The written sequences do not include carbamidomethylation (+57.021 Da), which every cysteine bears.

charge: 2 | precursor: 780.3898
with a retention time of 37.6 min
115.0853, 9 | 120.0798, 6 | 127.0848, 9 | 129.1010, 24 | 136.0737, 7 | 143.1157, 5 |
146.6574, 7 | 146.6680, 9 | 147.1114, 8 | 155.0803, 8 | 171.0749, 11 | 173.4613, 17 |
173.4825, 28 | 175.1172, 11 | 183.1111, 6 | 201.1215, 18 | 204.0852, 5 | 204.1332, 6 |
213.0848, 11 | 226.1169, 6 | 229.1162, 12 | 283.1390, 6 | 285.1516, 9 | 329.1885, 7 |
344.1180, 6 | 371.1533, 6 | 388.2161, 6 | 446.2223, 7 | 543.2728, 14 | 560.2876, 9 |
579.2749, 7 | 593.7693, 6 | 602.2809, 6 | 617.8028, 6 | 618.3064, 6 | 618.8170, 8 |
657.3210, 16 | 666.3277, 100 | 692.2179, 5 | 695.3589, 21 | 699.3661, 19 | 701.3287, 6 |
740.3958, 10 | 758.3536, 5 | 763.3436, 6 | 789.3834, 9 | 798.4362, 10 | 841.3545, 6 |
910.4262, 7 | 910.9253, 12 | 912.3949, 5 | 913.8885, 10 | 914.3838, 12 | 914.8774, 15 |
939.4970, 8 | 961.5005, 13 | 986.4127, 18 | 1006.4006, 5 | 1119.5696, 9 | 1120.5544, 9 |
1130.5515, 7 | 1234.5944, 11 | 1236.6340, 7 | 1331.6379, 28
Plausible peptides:
1. VEPDGTYVRPPSDK (0.99)
Modifications: none
Calculated mass: 1558.7627 Da
Intensity explained: 45%
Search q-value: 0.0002
Neutral mass: 1558.765 Da
Fragment assignments: 129.1010 = y1-H2O | 136.0737 = immonium Y | 147.1114 = y1 | 201.1215 = a2 | 229.1162 = b2 | 371.1533 = internal-PDGT | 446.2223 = y4 | 543.2728 = y5 | 560.2876 = y10^2 | 617.8028 = y11^2 | 618.3064 = y11^2+i | 657.3210 = y12-H2O^2 | 666.3277 = y12^2 | 699.3661 = y6 | 798.4362 = y7 | 961.5005 = y8 | 1119.5696 = y10 | 1234.5944 = y11 | 1331.6379 = y12

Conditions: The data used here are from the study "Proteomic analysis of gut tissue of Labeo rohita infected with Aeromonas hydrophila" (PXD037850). The biological source of the sample is Labeo rohita. SDS lysis, FASP trypsin digestion, C18 tip cleanup; 1 ug peptides on Easy-nLC 1200 with Orbitrap Fusion, 120 min gradient, DDA, label-free quantification. The sample: material: intestine tissue; treatment: vehicle (PBS injection); time: 48 hours post infection. Digestion protease: trypsin. Fragment spectra were generated by HCD and measured on Orbitrap Fusion.